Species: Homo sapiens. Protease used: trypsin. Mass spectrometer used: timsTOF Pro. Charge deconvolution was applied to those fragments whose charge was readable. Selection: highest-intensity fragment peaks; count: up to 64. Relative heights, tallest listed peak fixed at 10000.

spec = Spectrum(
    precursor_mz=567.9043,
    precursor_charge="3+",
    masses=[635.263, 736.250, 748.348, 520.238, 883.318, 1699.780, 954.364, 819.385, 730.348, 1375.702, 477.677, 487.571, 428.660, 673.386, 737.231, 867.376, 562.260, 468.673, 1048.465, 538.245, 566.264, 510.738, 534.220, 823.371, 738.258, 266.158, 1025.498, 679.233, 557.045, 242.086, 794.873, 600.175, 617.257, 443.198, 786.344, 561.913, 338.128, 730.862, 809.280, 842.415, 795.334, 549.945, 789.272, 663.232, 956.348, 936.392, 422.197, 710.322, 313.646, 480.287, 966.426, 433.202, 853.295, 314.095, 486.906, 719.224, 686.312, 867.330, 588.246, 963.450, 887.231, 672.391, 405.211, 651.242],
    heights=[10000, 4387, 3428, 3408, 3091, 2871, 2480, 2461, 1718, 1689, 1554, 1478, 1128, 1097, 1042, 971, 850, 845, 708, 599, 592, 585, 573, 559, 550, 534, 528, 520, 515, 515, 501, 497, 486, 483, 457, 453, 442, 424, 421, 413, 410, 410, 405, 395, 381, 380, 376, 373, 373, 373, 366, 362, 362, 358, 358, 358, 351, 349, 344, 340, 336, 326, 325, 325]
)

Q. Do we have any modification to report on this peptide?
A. Affirmative: carbamidomethylation on C1 and carbamidomethylation on C3.

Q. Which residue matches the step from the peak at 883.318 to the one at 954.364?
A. The interval measures 71.046 and matches alanine (A), residue mass 71.037.

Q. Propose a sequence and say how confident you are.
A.
#1 C(cam)RC(cam)DSGFALDSEER | firm

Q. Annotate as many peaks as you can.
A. 433.202: y3, 468.673: b8-H2O++, 477.677: b8++, 520.238: y4, 534.220: b9++, 617.257: y5-H2O, 635.263: y5, 679.233: b5, 719.224: b6-NH3, 730.348: y6-H2O, 736.250: b6, 748.348: y6, 819.385: y7, 883.318: b7, 954.364: b8

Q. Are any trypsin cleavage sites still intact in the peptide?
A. 1 skipped, after R2.

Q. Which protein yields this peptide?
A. Fibrillin-1 (FBN1, P35555), residues 1053 to 1066.